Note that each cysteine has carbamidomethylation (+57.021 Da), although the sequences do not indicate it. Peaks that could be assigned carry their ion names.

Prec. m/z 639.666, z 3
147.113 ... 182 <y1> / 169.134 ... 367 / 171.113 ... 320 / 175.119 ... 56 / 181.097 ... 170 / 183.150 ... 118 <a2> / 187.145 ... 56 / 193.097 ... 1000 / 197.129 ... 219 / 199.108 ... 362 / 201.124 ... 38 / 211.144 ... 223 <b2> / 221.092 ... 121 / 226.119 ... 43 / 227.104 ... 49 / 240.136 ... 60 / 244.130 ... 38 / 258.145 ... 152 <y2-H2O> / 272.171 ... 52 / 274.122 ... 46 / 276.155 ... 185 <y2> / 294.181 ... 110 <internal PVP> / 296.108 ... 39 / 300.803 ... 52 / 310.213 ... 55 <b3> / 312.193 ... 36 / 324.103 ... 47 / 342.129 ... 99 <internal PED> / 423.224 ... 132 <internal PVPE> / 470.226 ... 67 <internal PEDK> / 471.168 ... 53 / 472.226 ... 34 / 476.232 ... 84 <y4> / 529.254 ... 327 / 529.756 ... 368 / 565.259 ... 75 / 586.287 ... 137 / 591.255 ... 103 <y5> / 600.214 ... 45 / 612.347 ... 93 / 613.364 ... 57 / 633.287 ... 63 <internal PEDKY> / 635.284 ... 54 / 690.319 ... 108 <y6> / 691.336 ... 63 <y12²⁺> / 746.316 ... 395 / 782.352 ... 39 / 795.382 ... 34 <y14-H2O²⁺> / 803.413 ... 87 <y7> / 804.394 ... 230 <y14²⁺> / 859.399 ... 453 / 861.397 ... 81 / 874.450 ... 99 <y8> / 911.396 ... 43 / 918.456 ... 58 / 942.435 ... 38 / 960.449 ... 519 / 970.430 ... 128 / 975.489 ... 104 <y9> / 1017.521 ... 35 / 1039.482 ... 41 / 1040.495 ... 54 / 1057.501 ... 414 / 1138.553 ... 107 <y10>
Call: IPVPEDKYTALVDAEEK
Confidence: confident
Modified residues: none | Elemental formula: C86H137N19O30 | Theoretical neutral mass: 1915.9779 Da | Residues the ladder does not order: I1-P2, P4-E5, D6-K7, A14-E15

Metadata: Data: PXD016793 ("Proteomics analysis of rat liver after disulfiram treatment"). Species sampled: Rattus norvegicus. Recorded for this sample: strain: Sprague-Dawley; material: liver; treatment: none (standard diet alone); dose: 0 mg/kg body weight; medium: standard diet; time: 12 weeks. The sample was digested using trypsin. Fragment spectra were generated by HCD and measured on Q Exactive.